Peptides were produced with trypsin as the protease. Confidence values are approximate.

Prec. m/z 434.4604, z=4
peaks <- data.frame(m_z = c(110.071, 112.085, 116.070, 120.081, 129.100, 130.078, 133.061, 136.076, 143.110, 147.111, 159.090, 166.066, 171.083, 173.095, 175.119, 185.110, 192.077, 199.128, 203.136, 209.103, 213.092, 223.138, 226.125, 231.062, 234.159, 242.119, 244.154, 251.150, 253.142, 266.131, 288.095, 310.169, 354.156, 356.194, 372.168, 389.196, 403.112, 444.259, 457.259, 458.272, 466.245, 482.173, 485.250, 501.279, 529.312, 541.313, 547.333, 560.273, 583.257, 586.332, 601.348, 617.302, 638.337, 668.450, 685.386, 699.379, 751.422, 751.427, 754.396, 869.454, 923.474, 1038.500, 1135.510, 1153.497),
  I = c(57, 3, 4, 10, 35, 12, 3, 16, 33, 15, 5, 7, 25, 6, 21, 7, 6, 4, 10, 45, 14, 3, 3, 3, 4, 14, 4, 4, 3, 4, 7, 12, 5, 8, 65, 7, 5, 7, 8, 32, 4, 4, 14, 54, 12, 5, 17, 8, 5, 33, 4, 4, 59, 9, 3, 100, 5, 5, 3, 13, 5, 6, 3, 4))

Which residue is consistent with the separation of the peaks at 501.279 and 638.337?
gap=137.058; residue=histidine (H); residue mass=137.059

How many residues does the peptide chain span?
Residues: 16.

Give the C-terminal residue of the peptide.
Arginine (R).

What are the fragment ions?
y1 175.119, y4 444.259, y5 501.279, y6 638.337, y7 751.422, y9 923.474, y10 1038.500, b2 209.103, b3 372.168, b4 485.250, y3-NH3 356.194, y11-H2O 1135.510, b3-H2O 354.156, a4 457.259, int. DD 231.062, int. IH 251.150, int. DDGD 403.112, imm. H 110.071, imm. Y 136.076

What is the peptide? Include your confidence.
  AHYIPDDGDIHGAPTR (confident)

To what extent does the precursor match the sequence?
With a calculated m/z of 434.4603, the error comes to +0.2 ppm.

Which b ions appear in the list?
b2, b3 and b4.